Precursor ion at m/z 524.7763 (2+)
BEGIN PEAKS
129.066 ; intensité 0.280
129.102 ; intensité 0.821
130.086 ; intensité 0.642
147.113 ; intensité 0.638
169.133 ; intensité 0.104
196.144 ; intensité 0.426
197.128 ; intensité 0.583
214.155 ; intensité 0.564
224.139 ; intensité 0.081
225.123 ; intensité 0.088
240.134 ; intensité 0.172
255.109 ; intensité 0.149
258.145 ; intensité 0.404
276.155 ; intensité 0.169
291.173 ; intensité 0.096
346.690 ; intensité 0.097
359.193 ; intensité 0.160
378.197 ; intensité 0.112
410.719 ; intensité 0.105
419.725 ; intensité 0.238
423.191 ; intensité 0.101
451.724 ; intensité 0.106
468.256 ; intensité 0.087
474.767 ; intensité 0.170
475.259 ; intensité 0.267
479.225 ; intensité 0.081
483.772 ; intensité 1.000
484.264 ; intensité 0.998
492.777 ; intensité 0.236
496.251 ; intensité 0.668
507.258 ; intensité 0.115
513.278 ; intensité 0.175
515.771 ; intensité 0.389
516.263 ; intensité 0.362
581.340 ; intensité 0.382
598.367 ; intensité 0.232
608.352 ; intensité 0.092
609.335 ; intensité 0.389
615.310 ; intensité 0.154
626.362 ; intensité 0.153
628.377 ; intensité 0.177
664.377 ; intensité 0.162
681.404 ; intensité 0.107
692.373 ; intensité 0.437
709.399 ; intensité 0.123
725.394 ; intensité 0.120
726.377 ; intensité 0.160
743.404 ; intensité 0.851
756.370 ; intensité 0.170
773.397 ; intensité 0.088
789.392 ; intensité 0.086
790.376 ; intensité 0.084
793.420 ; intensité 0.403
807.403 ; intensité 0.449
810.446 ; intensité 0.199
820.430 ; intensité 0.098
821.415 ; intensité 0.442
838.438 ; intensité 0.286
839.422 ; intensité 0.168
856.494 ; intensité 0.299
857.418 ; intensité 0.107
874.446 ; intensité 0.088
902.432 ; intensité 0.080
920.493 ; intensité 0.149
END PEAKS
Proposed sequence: QIDRIM(ox)EK (high)
Modified residues: oxidation on M6; Monoisotopic mass: 1047.5383 Da; Precursor error: -0.2 ppm; Intensity explained: 58%; Bonds covered: 7 of 7; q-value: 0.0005; Protein match: Synaptosomal-associated protein 25 (Snap25, P60879); Location: 177-184; Organism: Mus musculus; Stretches of unproven order: none
Annotated peaks:
* 129.102 = y1-H2O
* 130.086 = y1-NH3
* 147.113 = y1
* 214.155 = a2
* 224.139 = b2-H2O
* 225.123 = b2-NH3
* 258.145 = y2-H2O
* 276.155 = y2
* 346.690 = y5²⁺
* 359.193 = y3-CH4SO
* 378.197 = b6-H2O²⁺
* 423.191 = y3
* 451.724 = b7²⁺
* 492.777 = precursor-CH4SO²⁺
* 496.251 = b4-NH3
* 513.278 = b4
* 515.771 = precursor-H2O²⁺
* 516.263 = precursor-NH3²⁺
* 598.367 = a5
* 608.352 = b5-H2O
* 609.335 = b5-NH3
* 626.362 = b5
* 628.377 = y5-CH4SO
* 692.373 = y5
* 709.399 = b6-CH4SO
* 743.404 = y6-CH4SO
* 756.370 = b6-NH3
* 773.397 = b6
* 789.392 = y6-H2O
* 790.376 = y6-NH3
* 807.403 = y6
* 838.438 = b7-CH4SO
* 856.494 = y7-CH4SO
* 874.446 = a7
* 902.432 = b7
* 920.493 = y7

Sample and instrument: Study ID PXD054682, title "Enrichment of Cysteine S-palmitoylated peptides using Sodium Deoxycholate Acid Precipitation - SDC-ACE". Species in the dataset: Acyrthosiphon pisum and Mus musculus. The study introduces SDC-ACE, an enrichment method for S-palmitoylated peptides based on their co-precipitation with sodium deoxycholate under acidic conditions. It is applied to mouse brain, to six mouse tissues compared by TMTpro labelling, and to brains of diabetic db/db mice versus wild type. The sample: material: tissue membrane protein fraction (pooled TMT mix of six tissues); tmt channels: kidney, heart, brain, liver, brown adipose tissue, white adipose tissue (2 replicates each), tissue mixture; extract: SDC-ACE enriched de-palmitoylated peptides; method: TMTpro labelling, high pH RP fractionation, Orbitrap Exploris 480, HCD; fraction: high pH fraction 03. Protease used: trypsin. For these spectra the fragmentation method was HCD.